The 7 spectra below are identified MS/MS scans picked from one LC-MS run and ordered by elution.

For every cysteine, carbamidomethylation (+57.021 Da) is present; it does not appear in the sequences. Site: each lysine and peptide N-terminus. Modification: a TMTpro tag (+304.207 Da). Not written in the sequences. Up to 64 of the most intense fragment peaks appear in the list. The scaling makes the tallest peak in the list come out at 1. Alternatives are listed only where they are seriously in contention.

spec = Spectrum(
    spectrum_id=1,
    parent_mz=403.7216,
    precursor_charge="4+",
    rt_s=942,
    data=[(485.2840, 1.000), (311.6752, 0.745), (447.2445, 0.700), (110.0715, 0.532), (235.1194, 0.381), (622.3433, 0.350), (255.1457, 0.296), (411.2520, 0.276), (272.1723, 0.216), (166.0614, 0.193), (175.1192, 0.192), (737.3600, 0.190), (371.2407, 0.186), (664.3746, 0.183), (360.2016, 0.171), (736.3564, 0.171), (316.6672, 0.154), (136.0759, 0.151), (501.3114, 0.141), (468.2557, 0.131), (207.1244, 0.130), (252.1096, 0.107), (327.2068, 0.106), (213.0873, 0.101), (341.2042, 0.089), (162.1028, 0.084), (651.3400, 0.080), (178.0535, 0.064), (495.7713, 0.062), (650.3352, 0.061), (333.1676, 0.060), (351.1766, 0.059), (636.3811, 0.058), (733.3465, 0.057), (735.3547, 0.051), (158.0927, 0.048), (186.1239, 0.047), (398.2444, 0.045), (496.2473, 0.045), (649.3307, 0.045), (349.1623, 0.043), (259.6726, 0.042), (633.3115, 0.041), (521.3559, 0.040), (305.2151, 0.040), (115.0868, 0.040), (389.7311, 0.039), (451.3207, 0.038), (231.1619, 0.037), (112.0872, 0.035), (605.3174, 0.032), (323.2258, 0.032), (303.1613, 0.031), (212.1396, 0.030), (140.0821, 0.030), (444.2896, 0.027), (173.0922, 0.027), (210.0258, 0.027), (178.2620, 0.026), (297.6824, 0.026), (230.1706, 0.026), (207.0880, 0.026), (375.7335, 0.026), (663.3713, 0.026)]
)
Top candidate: RGYPDPHNVPR
Confidence: 99%
Formula: C65[13C]7H111N21[15N]2O19 | Precursor mass error: -1.8 ppm | Cleavages seen: 10 of 10 | Protein: Nidogen-1 (Nid1, P10493) | Residues: 318-328
Annotated peaks: 485.2840 y4 | 311.6752 y5++ | 447.2445 b5++ | 110.0715 H immonium | 235.1194 int(PH) | 622.3433 y5 | 255.1457 y2-NH3 | 272.1723 y2 | 175.1192 y1 | 371.2407 y3 | 664.3746 b3-NH3 | 360.2016 y6++ | 136.0759 Y immonium | 501.3114 b2-NH3 | 468.2557 y4-NH3 | 207.1244 int(PH-CO) | 252.1096 int(HN) | 213.0873 int(PD) | 341.2042 b3++ | 495.7713 b6++ | 351.1766 int(HNV) | 158.0927 y1-NH3 | 186.1239 y3++ | 349.1623 int(PHN) | 259.6726 b2++ | 305.2151 intact tag | 389.7311 b4++ | 231.1619 b1++ | 112.0872 R-NH3 immonium | 605.3174 y5-NH3 | 303.1613 y5-NH3++

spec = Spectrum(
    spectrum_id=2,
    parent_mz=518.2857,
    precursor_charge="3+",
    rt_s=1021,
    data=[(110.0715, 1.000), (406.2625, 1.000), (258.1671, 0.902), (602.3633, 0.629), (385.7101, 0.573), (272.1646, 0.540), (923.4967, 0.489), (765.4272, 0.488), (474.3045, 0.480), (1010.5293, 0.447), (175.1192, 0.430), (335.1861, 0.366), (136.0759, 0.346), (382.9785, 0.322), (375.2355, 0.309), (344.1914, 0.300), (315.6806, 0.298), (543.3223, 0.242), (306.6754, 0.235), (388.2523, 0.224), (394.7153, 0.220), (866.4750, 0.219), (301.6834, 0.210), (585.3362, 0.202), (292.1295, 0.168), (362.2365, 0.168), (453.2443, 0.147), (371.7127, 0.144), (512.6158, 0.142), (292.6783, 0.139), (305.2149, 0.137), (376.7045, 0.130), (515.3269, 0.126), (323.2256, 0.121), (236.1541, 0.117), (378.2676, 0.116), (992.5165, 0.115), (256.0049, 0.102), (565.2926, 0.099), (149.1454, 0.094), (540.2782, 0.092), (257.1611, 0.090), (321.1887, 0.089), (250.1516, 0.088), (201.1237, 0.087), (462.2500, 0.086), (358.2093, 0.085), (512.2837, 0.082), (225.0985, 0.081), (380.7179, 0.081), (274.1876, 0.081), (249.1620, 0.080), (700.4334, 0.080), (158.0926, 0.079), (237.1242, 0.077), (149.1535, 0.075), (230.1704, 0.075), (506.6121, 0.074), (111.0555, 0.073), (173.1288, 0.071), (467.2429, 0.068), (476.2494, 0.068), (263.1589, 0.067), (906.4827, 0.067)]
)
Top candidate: THSGTYQVTVR
Confidence: 99%
Formula: C61[13C]7H110N18[15N]2O21 | Precursor mass error: +1.5 ppm | Cleavages seen: 10 of 10 | Protein: Myosin-binding protein C, cardiac-type (Mybpc3, O70468) | Residues: 1034-1044
Annotated peaks: 110.0715 H immonium | 406.2625 b1 | 602.3633 y5 | 385.7101 b5-H2O++ | 272.1646 b2++ | 923.4967 y8 | 765.4272 y6 | 474.3045 y4 | 1010.5293 y9 | 175.1192 y1 | 335.1861 b4-H2O++ | 136.0759 Y immonium | 375.2355 y3 | 344.1914 b4++ | 315.6806 b3++ | 543.3223 b2 | 306.6754 b3-H2O++ | 394.7153 b5++ | 866.4750 y7 | 301.6834 y5++ | 585.3362 y5-NH3 | 292.1295 int(YQ) | 453.2443 y8-H2O++ | 512.6158 prec-NH3+++ | 292.6783 y5-H2O++ | 305.2149 intact tag | 515.3269 a2 | 378.2676 a1 | 992.5165 y9-H2O | 565.2926 y10-H2O++ | 540.2782 b7++ | 257.1611 y2-NH3 | 201.1237 int(VT) | 462.2500 y8++ | 358.2093 y3-NH3 | 512.2837 prec-H2O+++ | 225.0985 int(HS) | 274.1876 y2 | 158.0926 y1-NH3 | 173.1288 int(VT-CO) | 467.2429 b6-H2O++ | 476.2494 b6++ | 263.1589 b2-H2O++

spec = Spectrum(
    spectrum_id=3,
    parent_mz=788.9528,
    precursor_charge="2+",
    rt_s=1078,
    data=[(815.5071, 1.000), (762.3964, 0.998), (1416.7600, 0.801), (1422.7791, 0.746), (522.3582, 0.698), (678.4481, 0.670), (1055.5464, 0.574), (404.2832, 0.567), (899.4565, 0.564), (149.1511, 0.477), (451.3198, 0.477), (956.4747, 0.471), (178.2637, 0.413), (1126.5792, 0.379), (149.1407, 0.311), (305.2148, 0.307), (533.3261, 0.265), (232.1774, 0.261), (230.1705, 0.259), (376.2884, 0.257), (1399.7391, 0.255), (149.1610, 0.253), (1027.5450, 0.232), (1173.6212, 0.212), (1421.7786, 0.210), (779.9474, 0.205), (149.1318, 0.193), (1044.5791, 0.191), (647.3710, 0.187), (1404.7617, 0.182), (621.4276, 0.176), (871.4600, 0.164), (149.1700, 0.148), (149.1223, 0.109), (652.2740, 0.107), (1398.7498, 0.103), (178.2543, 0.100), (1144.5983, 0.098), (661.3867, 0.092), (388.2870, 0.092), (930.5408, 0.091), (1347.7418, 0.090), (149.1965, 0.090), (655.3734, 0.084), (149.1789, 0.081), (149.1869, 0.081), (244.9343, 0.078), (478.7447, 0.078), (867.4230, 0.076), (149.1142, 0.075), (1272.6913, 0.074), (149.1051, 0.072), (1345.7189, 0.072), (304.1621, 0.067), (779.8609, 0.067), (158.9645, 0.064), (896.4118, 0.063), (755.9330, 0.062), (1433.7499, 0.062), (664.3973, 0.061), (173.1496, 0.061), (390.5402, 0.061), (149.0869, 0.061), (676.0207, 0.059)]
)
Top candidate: VENDHGVAK
Confidence: 99%
Formula: C56[13C]14H115N15[15N]4O21 | Precursor mass error: +2.8 ppm | Cleavages seen: 8 of 8 | Protein: Titin (Ttn, A2ASS6) | Residues: 16572-16580
Annotated peaks: 815.5071 y5 | 762.3964 b4 | 522.3582 y2 | 678.4481 y4 | 1055.5464 b7 | 404.2832 b1 | 899.4565 b5 | 451.3198 y1 | 956.4747 b6 | 1126.5792 b8 | 305.2148 intact tag | 533.3261 b2 | 376.2884 a1 | 1027.5450 y7-NH3 | 1173.6212 y8 | 779.9474 prec-H2O++ | 1044.5791 y7 | 647.3710 b3 | 621.4276 y3 | 871.4600 a5 | 930.5408 y6 | 478.7447 b6++

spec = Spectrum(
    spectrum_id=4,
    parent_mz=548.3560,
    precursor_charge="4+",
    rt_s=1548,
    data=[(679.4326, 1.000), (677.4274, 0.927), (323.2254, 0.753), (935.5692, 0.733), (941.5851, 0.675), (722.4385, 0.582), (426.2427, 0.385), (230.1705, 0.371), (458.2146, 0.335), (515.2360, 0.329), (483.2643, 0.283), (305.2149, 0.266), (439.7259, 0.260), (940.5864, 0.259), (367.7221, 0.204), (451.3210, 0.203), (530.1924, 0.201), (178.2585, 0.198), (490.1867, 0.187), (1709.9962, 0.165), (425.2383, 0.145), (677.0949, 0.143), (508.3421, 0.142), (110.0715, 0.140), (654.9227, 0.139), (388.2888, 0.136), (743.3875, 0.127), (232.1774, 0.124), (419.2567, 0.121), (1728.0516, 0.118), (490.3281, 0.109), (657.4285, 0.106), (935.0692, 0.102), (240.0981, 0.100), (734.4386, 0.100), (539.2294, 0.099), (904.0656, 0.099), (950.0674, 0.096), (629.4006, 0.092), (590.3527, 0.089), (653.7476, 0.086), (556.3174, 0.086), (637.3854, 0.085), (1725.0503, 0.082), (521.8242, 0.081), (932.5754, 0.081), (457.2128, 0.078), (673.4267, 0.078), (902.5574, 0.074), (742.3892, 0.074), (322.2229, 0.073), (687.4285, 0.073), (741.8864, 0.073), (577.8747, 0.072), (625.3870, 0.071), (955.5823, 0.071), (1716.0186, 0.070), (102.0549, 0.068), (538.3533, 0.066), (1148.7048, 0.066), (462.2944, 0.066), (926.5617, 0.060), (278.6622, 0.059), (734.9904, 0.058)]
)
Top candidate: GKEIKPSSK
Confidence: 90%
Formula: C74[13C]28H176N16[15N]8O26 | Precursor mass error: +2.7 ppm | Cleavages seen: 6 of 8 | Protein: Titin (Ttn, A2ASS6) | Residues: 2575-2583
Annotated peaks: 722.4385 y4 | 305.2149 intact tag | 451.3210 y1 | 490.3281 b5+++ | 577.8747 y5++ | 625.3870 y3 | 102.0549 E immonium | 538.3533 y2 | 462.2944 b3++ | 734.9904 b5++

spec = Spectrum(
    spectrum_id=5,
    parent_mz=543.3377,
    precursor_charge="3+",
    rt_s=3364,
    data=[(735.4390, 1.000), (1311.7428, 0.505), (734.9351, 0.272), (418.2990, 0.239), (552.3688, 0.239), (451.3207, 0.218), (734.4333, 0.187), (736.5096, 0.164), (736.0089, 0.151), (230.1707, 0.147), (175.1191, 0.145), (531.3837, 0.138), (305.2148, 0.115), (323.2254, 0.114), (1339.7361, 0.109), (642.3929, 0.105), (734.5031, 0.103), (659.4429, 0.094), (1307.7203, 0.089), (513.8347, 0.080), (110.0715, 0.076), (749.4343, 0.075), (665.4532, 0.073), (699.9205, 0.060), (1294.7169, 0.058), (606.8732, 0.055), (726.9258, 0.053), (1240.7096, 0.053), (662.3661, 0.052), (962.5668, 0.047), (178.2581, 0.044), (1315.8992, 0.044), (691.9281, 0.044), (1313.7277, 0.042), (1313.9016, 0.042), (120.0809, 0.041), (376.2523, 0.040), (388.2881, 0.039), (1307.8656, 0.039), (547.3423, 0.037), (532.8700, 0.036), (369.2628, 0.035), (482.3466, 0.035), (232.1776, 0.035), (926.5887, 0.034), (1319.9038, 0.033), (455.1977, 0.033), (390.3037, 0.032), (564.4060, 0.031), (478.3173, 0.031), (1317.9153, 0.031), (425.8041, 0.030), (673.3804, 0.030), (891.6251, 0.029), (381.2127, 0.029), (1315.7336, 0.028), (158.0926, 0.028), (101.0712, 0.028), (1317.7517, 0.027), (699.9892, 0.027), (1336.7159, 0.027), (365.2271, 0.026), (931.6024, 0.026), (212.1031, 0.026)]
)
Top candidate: AFKAWAVAR
Confidence: 90%
Formula: C65[13C]14H124N16[15N]4O16 | Precursor mass error: +3.5 ppm | Cleavages seen: 7 of 8
Annotated peaks: 175.1191 y1 | 305.2148 intact tag | 642.3929 b6++ | 513.8347 b4++ | 606.8732 b5++ | 691.9281 b7++ | 120.0809 F immonium | 376.2523 b1 | 478.3173 b3++ | 673.3804 y6 | 158.0926 y1-NH3

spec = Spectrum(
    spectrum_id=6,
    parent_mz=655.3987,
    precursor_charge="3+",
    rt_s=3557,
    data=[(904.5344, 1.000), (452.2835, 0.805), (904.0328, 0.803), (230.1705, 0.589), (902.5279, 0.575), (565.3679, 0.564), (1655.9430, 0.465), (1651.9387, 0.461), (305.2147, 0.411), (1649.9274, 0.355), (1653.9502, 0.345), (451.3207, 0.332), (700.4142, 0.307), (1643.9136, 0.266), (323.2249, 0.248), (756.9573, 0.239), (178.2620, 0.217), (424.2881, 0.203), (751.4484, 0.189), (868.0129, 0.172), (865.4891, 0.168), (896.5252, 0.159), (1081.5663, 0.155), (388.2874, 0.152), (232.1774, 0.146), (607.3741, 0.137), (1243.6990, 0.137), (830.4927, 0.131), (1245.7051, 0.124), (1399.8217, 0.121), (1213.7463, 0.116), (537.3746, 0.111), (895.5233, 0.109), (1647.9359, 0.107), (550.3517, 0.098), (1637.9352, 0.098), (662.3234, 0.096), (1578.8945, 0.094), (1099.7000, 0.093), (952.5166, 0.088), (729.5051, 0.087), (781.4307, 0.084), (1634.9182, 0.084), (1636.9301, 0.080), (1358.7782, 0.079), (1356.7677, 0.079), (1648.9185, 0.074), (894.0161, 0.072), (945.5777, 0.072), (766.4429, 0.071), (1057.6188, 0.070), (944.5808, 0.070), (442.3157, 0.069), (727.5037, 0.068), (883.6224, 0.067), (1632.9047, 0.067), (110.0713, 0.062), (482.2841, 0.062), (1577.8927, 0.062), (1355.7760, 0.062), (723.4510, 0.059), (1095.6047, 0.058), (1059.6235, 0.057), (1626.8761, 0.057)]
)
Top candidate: FIWNSEKK
Confidence: 99%
Formula: C74[13C]21H149N15[15N]6O22 | Precursor mass error: +1.5 ppm | Cleavages seen: 7 of 7 | Protein: Sodium/potassium-transporting ATPase subunit beta-1 (Atp1b1, P14094) | Residues: 15-22
Annotated peaks: 452.2835 b1 | 565.3679 b2 | 305.2147 intact tag | 451.3207 y1 | 700.4142 y6++ | 756.9573 y7++ | 424.2881 a1 | 751.4484 b3 | 865.4891 b4 | 1081.5663 b6 | 607.3741 y5++ | 1399.8217 y6 | 1213.7463 y5 | 537.3746 a2 | 550.3517 y4++ | 1099.7000 y4 | 952.5166 b5 | 442.3157 y2++ | 883.6224 y2 | 723.4510 a3

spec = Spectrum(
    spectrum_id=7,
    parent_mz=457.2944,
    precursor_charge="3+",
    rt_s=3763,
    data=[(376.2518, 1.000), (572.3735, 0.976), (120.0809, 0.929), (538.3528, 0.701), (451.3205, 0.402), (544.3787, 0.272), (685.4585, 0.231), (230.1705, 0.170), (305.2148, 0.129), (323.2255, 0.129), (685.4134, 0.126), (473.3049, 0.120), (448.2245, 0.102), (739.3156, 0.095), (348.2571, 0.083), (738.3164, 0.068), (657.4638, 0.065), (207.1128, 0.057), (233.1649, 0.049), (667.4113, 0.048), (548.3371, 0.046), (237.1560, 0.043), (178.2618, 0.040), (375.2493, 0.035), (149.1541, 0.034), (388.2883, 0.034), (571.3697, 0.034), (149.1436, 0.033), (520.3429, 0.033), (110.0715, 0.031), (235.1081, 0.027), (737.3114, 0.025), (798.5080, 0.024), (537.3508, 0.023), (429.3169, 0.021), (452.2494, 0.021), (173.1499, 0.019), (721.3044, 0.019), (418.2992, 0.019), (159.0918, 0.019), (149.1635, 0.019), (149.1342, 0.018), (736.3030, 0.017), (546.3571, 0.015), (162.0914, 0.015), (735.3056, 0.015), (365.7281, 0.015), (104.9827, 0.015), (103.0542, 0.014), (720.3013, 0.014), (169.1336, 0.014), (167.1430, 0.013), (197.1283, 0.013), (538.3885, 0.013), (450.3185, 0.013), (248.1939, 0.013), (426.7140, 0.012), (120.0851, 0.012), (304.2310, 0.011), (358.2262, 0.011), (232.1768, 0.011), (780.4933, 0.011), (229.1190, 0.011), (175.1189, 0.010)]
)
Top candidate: APVLFSK
Confidence: 98%
Formula: C53[13C]14H110N10[15N]4O15 | Precursor mass error: -0.9 ppm | Cleavages seen: 6 of 6 | Protein: NAD(P) transhydrogenase, mitochondrial (Nnt, Q61941) | Residues: 325-331
Annotated peaks: 376.2518 b1 | 572.3735 b3 | 120.0809 F immonium | 538.3528 y2 | 451.3205 y1 | 544.3787 a3 | 685.4585 b4 | 305.2148 intact tag | 473.3049 b2 | 348.2571 a1 | 657.4638 a4 | 207.1128 int(FS-CO) | 667.4113 y3-H2O | 520.3429 y2-H2O | 235.1081 int(FS) | 798.5080 y4 | 169.1336 int(PV-CO) | 197.1283 int(PV) | 780.4933 y4-H2O

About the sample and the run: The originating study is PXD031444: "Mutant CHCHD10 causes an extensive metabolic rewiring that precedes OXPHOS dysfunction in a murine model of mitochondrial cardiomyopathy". Source species: Mus musculus. Digestion enzyme: trypsin. How were the spectra acquired? On Orbitrap Fusion Lumos, using HCD.